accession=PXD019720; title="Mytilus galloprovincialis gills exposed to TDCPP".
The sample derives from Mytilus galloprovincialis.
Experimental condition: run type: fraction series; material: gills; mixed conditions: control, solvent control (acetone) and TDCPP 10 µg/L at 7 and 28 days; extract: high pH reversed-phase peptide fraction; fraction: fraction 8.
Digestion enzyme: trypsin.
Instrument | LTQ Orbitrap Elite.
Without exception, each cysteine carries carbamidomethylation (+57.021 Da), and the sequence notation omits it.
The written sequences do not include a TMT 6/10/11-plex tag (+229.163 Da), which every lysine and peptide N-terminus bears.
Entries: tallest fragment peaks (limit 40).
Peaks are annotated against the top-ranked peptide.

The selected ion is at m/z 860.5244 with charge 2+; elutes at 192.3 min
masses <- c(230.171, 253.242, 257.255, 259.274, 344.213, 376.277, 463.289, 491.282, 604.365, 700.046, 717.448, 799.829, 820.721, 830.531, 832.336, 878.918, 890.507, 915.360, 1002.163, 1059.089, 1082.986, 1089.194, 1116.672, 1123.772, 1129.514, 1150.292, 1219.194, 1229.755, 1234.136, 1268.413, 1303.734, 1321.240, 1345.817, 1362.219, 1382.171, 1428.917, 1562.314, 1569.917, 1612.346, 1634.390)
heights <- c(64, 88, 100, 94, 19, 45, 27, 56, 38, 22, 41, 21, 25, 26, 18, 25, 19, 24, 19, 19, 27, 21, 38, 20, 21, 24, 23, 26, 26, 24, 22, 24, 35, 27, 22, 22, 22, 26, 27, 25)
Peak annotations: 230.17 is cleaved tag | 344.21 is b1 | 376.28 is y1 | 463.29 is a2 | 491.28 is b2 | 604.37 is b3 | 717.45 is b4 | 830.53 is b5 | 890.51 is y6 | 1116.67 is y8 | 1229.76 is b9
Peptide: NFILLITGQDK (99%)
Monoisotopic mass: 1719.0337 Da; Precursor error: +0.3 ppm; Explained intensity: 31%; Bond coverage: 7 of 10; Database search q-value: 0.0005; Observed mass: 1719.034 Da; Stretches of unproven order: I6-Q9